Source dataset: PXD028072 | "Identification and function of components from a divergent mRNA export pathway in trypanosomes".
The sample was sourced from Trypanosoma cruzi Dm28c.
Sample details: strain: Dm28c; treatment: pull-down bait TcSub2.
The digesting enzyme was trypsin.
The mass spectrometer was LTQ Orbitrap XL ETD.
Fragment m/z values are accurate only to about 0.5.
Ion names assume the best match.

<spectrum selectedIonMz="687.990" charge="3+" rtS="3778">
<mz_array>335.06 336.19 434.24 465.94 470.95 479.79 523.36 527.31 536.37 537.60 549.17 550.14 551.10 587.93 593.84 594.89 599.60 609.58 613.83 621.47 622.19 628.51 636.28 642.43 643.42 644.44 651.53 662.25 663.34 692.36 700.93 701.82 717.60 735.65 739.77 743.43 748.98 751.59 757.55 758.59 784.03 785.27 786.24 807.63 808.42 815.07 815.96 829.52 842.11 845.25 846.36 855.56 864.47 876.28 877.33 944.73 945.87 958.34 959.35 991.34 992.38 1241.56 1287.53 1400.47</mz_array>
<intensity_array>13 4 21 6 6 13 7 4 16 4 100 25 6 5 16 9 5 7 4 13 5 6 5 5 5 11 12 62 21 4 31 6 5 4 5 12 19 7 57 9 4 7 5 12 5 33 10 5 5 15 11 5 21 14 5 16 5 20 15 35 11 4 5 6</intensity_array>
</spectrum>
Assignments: y2 = 335.06, y3 = 434.24, y4 = 549.17, y5 = 662.25, y7 = 876.28, y8 = 991.34, b8 = 845.25, b9 = 958.34, b9++ = 479.79, b10++ = 536.37, b11++ = 593.84, b12++ = 651.53, b13 = 1400.47, b13++ = 700.93, b14++ = 757.55, b15++ = 815.07, b16++ = 864.47, b17++ = 944.73, b10-H2O++ = 527.31, y4 13C = 550.14, y5 13C = 663.34, b8 13C = 846.36, y7 13C = 877.33, b9 13C = 959.35, y8 13C = 992.38
Candidate: GHYTEGAELIDS(+27.99)VLDVC(+57.02)R
Estimated probability: 90%
Also possible: none
Formula: C87H136N24O32S
Theoretical neutral mass: 2060.9473 Da
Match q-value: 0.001
Order taken from the database: G1-E8